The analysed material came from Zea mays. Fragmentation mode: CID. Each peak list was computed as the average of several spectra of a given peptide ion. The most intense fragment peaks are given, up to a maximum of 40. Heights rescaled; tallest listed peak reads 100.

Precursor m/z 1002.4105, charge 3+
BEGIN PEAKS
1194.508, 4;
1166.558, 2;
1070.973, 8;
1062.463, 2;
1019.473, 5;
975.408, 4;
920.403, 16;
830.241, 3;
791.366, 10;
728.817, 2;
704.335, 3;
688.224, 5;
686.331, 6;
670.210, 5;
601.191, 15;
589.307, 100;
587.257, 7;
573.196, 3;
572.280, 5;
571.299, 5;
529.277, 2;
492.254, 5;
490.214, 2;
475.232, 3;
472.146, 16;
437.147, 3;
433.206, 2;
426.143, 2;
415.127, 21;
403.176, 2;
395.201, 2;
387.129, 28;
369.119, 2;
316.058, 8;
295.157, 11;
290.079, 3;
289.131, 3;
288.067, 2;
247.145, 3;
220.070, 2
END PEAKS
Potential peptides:
1. C(+57.02)GDVGESC(+57.02)PSNC(+57.02)KVC(+57.02)EFVESDPPGYR (90%)
PTMs: carbamidomethylation on C1, carbamidomethylation on C8, carbamidomethylation on C12 and carbamidomethylation on C15 | Monoisotopic mass: 3004.2096 Da
Ions assigned:
* 247.145 = internal FV
* 289.131 = internal C(+57.02)K
* 290.079 = internal C(+57.02)E
* 295.157 = y5++
* 395.201 = y3
* 403.176 = internal NC(+57.02)K
* 437.147 = internal C(+57.02)EF
* 475.232 = y4-NH3
* 490.214 = internal SNC(+57.02)K
* 492.254 = y4
* 572.280 = y5-NH3
* 587.257 = internal PSNC(+57.02)K
* 589.307 = y5
* 686.331 = y6-H2O
* 704.335 = y6
* 791.366 = y7
* 920.403 = y8
* 1019.473 = y9
* 1062.463 = y18-NH3++
* 1070.973 = y18++
* 1166.558 = y10
* 1194.508 = y20++